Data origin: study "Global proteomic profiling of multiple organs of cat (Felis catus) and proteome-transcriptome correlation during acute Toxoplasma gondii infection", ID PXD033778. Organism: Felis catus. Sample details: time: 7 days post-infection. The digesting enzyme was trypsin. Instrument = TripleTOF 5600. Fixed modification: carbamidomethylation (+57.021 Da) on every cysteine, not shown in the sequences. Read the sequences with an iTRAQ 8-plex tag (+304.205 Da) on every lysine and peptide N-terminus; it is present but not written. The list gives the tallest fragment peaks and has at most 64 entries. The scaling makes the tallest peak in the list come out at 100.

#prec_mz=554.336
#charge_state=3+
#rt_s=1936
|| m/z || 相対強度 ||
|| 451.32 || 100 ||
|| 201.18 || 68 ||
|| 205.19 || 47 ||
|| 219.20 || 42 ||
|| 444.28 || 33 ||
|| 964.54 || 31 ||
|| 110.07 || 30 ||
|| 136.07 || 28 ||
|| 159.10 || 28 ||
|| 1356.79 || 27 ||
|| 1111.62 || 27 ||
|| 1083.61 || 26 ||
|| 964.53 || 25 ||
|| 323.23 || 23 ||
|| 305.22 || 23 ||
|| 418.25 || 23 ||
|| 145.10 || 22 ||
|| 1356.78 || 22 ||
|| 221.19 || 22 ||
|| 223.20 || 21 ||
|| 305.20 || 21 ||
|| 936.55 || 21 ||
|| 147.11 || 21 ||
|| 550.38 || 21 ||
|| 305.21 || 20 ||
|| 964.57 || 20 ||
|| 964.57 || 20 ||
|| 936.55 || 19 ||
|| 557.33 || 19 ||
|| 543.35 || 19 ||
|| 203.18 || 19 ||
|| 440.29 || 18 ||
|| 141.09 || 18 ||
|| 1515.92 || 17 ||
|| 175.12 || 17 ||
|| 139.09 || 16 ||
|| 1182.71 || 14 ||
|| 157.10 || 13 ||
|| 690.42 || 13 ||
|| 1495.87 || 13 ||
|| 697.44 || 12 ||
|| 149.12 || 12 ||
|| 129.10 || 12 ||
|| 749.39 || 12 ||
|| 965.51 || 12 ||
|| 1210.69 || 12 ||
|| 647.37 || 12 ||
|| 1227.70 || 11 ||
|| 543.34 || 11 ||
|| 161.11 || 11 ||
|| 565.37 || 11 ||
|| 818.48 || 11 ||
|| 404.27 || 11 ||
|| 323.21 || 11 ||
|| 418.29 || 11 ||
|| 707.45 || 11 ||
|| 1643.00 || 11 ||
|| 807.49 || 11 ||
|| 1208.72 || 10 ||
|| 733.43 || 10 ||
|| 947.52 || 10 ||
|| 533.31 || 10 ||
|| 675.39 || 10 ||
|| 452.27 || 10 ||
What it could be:
#1 RVFQEFVK (0.99)
Modified residues: only the fixed ones | Elemental formula: C64[13C]14H125N19[15N]2O18 | Calculated monoisotopic mass: 1659.9922 Da | Explained intensity: 28% | Bonds covered: 5 of 7 | Source protein: Annexin (ANXA6, A0ABI7Y8N5) | Location: 622-629 | Taxon: Felis catus | Observed mass: 1659.986 Da | Order taken from the database: R1-F3
Marked peaks: [(451.32, "y_1+"), (550.38, "y_2+"), (707.45, "b_3+"), (418.25, "b_4++"), (964.54, "b_5+"), (1111.62, "b_6+"), (1210.69, "b_7+"), (936.55, "y_5-H2O+"), (1083.61, "y_6-H2O+"), (543.35, "b_2-NH3+"), (690.42, "b_3-NH3+"), (818.48, "b_4-NH3+"), (947.52, "b_5-NH3+"), (936.55, "a_5+"), (305.21, "intact tag")]